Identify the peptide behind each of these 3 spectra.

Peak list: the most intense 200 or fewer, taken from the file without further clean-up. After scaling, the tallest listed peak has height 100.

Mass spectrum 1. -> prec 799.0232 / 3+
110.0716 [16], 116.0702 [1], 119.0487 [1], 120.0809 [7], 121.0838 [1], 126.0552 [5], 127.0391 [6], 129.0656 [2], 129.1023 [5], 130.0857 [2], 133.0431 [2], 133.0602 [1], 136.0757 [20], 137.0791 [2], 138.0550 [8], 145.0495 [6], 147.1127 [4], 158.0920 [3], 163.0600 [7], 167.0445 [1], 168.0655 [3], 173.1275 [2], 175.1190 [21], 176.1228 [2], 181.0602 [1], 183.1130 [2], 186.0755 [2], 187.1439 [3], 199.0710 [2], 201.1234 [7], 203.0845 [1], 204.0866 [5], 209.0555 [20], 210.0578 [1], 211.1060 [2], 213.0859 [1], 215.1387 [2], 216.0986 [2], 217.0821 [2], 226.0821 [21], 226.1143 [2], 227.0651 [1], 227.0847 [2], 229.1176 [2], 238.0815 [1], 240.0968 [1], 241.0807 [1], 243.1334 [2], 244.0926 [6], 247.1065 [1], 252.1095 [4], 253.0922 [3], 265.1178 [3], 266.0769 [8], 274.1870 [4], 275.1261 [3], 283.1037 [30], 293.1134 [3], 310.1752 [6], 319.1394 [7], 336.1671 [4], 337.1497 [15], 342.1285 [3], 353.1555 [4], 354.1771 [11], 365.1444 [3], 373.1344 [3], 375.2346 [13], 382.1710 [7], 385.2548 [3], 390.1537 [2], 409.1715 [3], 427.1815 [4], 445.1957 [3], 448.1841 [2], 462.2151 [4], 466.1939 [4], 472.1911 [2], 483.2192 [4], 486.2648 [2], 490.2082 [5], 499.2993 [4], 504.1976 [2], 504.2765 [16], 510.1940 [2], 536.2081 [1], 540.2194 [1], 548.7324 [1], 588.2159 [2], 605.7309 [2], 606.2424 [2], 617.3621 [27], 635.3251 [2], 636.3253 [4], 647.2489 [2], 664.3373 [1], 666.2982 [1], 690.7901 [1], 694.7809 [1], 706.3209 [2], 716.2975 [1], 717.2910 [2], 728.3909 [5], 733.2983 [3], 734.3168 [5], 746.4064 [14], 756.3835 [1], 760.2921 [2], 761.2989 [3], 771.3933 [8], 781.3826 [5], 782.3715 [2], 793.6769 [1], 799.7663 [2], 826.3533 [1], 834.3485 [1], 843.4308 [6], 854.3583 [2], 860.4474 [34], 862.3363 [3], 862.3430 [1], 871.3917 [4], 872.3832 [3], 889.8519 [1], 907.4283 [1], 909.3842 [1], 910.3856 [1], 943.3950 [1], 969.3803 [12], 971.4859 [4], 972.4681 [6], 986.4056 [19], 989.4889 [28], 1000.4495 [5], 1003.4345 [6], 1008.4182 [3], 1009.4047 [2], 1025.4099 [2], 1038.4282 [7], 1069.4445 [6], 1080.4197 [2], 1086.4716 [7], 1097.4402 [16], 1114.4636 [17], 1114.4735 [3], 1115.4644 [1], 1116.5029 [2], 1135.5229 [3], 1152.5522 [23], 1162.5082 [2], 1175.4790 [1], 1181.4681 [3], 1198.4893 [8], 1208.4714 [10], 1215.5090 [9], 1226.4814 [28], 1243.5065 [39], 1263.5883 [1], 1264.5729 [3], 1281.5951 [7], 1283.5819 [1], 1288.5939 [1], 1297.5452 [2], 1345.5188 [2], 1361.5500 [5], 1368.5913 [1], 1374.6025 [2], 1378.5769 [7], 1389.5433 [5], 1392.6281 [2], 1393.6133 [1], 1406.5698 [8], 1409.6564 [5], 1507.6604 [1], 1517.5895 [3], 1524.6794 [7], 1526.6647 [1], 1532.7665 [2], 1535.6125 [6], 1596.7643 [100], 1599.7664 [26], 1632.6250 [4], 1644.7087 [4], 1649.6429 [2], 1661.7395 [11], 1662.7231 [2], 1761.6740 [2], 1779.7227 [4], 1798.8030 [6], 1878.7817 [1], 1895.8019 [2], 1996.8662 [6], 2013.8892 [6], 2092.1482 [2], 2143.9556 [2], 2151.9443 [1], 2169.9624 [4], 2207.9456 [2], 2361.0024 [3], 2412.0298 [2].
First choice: (pyro)-QNGVTNHHDQEYENELETVR, confident
Modifications: cyclisation to pyroglutamate on the N-terminus
Chemical formula: C99H147N31O39
Calculated monoisotopic mass: 2394.0472 Da
Order not fixed by the main ion series: Q1-N2
Explained peaks:
m/z 175.1190: y1
m/z 274.1870: y2
m/z 375.2346: y3
m/z 504.2765: y4
m/z 617.3621: y5
m/z 746.4064: y6
m/z 860.4474: y7
m/z 989.4889: y8
m/z 1152.5522: y9
m/z 1281.5951: y10
m/z 1409.6564: y11
m/z 1524.6794: y12
m/z 1661.7395: y13
m/z 1798.8030: y14
m/z 2013.8892: y16
m/z 2169.9624: y18
m/z 226.0821: b2
m/z 283.1037: b3
m/z 382.1710: b4
m/z 483.2192: b5
m/z 734.3168: b7
m/z 986.4056: b9
m/z 1114.4636: b10
m/z 1243.5065: b11
m/z 1406.5698: b12
m/z 1535.6125: b13
m/z 1649.6429: b14
m/z 889.8519: b15(2+)
m/z 158.0920: y1-17
m/z 486.2648: y4-18
m/z 728.3909: y6-18
m/z 971.4859: y8-18
m/z 972.4681: y8-17
m/z 1135.5229: y9-17
m/z 1263.5883: y10-18
m/z 1264.5729: y10-17
m/z 1392.6281: y11-17
m/z 1507.6604: y12-17
m/z 1644.7087: y13-17
m/z 1895.8019: y15-17
m/z 1996.8662: y16-17
m/z 209.0555: b2-17
m/z 266.0769: b3-17
m/z 365.1444: b4-17
m/z 466.1939: b5-17
m/z 717.2910: b7-17
m/z 854.3583: b8-17
m/z 969.3803: b9-17
m/z 1097.4402: b10-17
m/z 548.7324: b10-18(2+)
m/z 1226.4814: b11-17
m/z 1389.5433: b12-17
m/z 694.7809: b12-18(2+)
m/z 1517.5895: b13-18
m/z 1632.6250: b14-17
m/z 1761.6740: b15-17
m/z 354.1771: a4
m/z 706.3209: a7
m/z 1086.4716: a10
m/z 1215.5090: a11
m/z 1378.5769: a12
m/z 173.1275: int. VT-28
m/z 183.1130: int. VT-18
m/z 201.1234: int. VT
m/z 215.1387: int. EL-28
m/z 216.0986: int. TN
m/z 243.1334: int. EL
m/z 244.0926: int. DQ
m/z 252.1095: int. NH
m/z 253.0922: int. HD
m/z 265.1178: int. EY-28
m/z 275.1261: int. HH
m/z 293.1134: int. EY
m/z 353.1555: int. TNH
m/z 373.1344: int. DQE
m/z 390.1537: int. HHD
m/z 504.1976: int. NHHD
m/z 510.1940: int. HDQE
m/z 110.0716: Imm-H
m/z 136.0757: Imm-Y
m/z 137.0791: Imm-Y M+1
m/z 176.1228: y1 M+1
m/z 210.0578: b2-17 M+1
m/z 227.0847: b2 M+1
m/z 1115.4644: b10 M+1

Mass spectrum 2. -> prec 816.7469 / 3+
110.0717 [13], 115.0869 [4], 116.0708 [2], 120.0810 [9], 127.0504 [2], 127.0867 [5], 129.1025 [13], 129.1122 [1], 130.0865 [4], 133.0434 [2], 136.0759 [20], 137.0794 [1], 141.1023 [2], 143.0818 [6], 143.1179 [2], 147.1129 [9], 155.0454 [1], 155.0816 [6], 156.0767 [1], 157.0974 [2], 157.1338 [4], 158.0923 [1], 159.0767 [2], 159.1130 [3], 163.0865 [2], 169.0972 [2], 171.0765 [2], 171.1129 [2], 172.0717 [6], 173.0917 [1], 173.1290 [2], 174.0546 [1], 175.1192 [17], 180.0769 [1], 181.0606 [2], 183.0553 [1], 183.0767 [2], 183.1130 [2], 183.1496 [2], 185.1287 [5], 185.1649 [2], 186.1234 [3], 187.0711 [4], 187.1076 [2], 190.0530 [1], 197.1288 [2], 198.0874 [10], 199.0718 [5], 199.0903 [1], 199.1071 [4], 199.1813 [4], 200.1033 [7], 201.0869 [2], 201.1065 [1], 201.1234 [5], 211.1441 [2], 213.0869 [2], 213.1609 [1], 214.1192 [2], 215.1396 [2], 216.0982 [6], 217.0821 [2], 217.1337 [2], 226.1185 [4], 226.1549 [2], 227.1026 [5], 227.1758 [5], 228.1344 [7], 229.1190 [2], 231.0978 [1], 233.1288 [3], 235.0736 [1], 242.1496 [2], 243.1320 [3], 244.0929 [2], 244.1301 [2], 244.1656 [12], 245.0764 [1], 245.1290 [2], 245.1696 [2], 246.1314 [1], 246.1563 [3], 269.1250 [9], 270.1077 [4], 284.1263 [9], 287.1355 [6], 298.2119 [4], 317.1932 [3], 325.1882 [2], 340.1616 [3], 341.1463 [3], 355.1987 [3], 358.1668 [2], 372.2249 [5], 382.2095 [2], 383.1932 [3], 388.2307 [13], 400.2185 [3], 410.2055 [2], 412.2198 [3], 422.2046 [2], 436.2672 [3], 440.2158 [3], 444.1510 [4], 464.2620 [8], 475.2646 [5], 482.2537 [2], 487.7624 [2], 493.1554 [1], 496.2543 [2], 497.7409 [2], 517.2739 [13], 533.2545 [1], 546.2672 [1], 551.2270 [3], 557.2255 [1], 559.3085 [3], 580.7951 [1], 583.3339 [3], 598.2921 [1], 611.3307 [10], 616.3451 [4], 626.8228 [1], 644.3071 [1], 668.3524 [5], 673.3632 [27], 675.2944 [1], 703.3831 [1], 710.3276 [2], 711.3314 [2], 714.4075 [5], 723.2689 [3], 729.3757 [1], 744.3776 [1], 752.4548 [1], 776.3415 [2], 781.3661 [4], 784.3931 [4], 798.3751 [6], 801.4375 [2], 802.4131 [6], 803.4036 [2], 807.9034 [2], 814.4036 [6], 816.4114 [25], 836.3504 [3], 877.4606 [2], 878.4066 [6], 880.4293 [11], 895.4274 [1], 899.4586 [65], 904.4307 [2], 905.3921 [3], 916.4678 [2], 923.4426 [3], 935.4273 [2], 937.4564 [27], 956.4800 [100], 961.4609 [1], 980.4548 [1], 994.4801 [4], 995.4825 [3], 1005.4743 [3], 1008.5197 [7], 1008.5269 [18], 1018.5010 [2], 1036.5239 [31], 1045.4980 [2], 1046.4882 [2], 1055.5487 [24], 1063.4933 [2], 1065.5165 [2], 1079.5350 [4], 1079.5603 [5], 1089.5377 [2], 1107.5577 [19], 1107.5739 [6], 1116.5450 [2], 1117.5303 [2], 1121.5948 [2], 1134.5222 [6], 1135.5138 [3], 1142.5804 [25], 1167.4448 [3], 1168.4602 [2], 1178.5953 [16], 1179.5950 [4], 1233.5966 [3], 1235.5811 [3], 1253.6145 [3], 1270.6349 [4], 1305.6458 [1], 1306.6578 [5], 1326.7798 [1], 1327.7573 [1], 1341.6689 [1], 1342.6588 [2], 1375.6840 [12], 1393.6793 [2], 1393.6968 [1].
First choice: LNVHFGPDGVAAQSVGPEGVEAAAR, confident
Modifications: none
Chemical formula: C106H166N32O35
Calculated monoisotopic mass: 2447.2193 Da
Order not fixed by the main ion series: L1-N2, V3-H4, P7-D8
Explained peaks:
m/z 175.1192: y1
m/z 246.1563: y2
m/z 317.1932: y3
m/z 388.2307: y4
m/z 517.2739: y5
m/z 616.3451: y6
m/z 673.3632: y7
m/z 802.4131: y8
m/z 899.4586: y9
m/z 956.4800: y10
m/z 1055.5487: y11
m/z 1142.5804: y12
m/z 1270.6349: y13
m/z 1341.6689: y14
m/z 228.1344: b2
m/z 464.2620: b4
m/z 611.3307: b5
m/z 668.3524: b6
m/z 880.4293: b8
m/z 937.4564: b9
m/z 1036.5239: b10
m/z 1107.5577: b11
m/z 1178.5953: b12
m/z 1306.6578: b13
m/z 1393.6793: b14
m/z 158.0923: y1-17
m/z 784.3931: y8-18
m/z 1253.6145: y13-17
m/z 626.8228: y13-18(2+)
m/z 580.7951: b12-18(2+)
m/z 1375.6840: b14-18
m/z 436.2672: a4
m/z 583.3339: a5
m/z 1008.5269: a10
m/z 1079.5603: a11
m/z 115.0869: int. AA-28
m/z 127.0867: int. GP-28
m/z 129.1025: int. GV-28
m/z 143.0818: int. AA
m/z 143.1179: int. VA-28
m/z 155.0816: int. GP
m/z 157.0974: int. GV
m/z 159.0767: int. EG-28
m/z 159.1130: int. SV-28
m/z 169.0972: int. SV-18
m/z 171.1129: int. VA
m/z 173.0917: int. EA-28
m/z 183.0767: int. EA-18
m/z 186.1234: int. NV-28
m/z 187.0711: int. EG
m/z 187.1076: int. SV
m/z 198.0874: int. QS-18
m/z 199.1071: int. PE-28
m/z 200.1033: int. AQ
m/z 201.0869: int. EA
m/z 201.1234: int. VE-28
m/z 213.0869: int. PD
m/z 214.1192: int. NV
m/z 216.0982: int. QS
m/z 226.1185: int. SVG-18
m/z 227.1026: int. PE
m/z 229.1190: int. VE
m/z 242.1496: int. VAA
m/z 244.1301: int. SVG
m/z 269.1250: int. AQS-18
m/z 270.1077: int. GPD
m/z 284.1263: int. GPE
m/z 287.1355: int. AQS
m/z 341.1463: int. GPEG
m/z 383.1932: int. VGPE
m/z 440.2158: int. PDGVA
m/z 110.0717: Imm-H
m/z 120.0810: Imm-F
m/z 129.1122: Imm-R
m/z 199.0903: int. QS-18 M+1
m/z 201.1065: int. AQ M+1
m/z 1179.5950: b12 M+1

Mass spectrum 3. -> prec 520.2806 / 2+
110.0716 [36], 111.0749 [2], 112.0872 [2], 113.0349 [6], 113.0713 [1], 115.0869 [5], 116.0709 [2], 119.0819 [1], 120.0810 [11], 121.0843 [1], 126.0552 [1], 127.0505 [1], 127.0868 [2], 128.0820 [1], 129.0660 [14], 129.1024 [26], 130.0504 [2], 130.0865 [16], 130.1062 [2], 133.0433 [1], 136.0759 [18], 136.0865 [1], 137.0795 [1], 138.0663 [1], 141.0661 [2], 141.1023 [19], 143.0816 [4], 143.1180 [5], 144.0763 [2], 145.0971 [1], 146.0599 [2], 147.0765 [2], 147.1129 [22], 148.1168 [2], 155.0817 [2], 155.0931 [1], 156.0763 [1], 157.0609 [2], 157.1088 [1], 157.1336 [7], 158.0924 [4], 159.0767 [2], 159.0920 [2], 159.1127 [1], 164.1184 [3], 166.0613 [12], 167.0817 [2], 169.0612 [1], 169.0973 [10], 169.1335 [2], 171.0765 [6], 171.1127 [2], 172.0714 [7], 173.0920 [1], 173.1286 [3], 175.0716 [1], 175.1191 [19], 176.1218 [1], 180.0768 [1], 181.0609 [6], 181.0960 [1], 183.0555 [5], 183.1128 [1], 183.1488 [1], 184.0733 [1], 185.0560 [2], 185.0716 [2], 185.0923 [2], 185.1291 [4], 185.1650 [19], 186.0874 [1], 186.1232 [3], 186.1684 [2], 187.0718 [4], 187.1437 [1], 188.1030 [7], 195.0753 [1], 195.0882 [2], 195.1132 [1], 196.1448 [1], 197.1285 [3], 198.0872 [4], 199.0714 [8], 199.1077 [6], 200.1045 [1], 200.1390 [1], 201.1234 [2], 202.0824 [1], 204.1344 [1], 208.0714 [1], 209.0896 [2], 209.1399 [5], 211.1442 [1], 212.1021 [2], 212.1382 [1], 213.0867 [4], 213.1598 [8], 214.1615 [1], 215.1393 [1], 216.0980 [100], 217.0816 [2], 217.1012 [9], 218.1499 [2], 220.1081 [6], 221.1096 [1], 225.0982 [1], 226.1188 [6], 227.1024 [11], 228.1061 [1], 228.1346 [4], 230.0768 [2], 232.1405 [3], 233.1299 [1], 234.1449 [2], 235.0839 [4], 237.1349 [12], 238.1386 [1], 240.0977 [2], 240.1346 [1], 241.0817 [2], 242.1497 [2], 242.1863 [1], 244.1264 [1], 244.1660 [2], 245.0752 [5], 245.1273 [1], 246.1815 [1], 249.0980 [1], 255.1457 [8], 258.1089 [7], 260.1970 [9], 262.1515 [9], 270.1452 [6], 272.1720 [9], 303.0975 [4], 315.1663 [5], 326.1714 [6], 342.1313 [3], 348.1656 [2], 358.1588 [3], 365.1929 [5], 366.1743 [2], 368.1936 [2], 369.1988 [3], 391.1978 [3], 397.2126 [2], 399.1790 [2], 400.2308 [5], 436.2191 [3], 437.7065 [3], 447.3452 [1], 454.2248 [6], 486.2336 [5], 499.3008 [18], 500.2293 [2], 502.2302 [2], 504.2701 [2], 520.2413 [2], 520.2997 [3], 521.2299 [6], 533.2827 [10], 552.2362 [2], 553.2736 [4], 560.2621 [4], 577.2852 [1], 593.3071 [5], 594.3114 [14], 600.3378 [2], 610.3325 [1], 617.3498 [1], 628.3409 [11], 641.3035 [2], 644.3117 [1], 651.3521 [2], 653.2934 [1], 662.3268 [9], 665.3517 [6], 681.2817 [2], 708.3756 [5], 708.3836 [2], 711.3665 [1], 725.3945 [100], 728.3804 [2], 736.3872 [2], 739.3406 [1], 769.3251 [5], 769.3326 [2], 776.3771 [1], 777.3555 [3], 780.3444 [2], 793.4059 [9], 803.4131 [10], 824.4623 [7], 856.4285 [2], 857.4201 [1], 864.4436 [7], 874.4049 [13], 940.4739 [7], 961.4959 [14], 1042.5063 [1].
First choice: TNVPEVQPR, confident
Modifications: none
Chemical formula: C44H74N14O15
Calculated monoisotopic mass: 1038.5458 Da
Order not fixed by the main ion series: T1-N2
Explained peaks:
m/z 175.1191: y1
m/z 272.1720: y2
m/z 400.2308: y3
m/z 499.3008: y4
m/z 628.3409: y5
m/z 725.3945: y6
m/z 824.4623: y7
m/z 216.0980: b2
m/z 315.1663: b3
m/z 157.1088: y1-18
m/z 158.0924: y1-17
m/z 255.1457: y2-17
m/z 610.3325: y5-18
m/z 198.0872: b2-18
m/z 199.0714: b2-17
m/z 188.1030: a2
m/z 326.1714: int. VPE
m/z 112.0872: Imm-R-17
m/z 176.1218: y1 M+1
m/z 217.1012: b2 M+1

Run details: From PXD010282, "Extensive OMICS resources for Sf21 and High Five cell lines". Species in the dataset: Spodoptera frugiperda and Trichoplusia ni. The protease used was trypsin. Fragment m/z values are singly charged equivalents where a charge could be assigned, and as recorded otherwise.